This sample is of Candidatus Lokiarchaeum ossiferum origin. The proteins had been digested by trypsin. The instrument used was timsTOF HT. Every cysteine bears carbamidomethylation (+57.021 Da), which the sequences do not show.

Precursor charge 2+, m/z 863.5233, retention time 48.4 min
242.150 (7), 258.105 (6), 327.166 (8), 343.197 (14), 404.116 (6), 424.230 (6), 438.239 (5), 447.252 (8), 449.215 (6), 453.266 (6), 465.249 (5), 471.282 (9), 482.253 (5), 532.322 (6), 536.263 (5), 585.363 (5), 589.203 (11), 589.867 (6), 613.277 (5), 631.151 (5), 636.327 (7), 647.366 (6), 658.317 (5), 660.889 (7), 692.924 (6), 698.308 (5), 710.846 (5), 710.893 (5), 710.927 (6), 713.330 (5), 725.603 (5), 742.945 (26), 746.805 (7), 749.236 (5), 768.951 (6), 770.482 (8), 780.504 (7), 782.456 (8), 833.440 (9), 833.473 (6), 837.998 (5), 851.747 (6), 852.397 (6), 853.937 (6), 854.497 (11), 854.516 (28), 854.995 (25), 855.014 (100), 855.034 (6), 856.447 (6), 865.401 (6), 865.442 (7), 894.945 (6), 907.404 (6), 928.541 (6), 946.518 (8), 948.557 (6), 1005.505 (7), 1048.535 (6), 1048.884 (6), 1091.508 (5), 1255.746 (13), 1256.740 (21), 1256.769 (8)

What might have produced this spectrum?
QITKPLVIWVTGTAAK (confidence 0.99)

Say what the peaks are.
242.150 = b2 | 343.197 = b3 | 447.252 = y5 | 589.867 = b10^2 | 647.366 = y7 | 710.927 = b13-NH3^2 | 742.945 = y14^2 | 780.504 = b7 | 833.440 = y8 | 854.516 = prec-H2O^2 | 854.995 = prec-NH3^2 | 928.541 = y9-H2O | 946.518 = y9 | 1255.746 = y12

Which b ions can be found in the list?
b2, b3, b7 and b10.

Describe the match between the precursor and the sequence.
The calculated m/z equals 863.5167; accordingly, the error equals +7.6 ppm.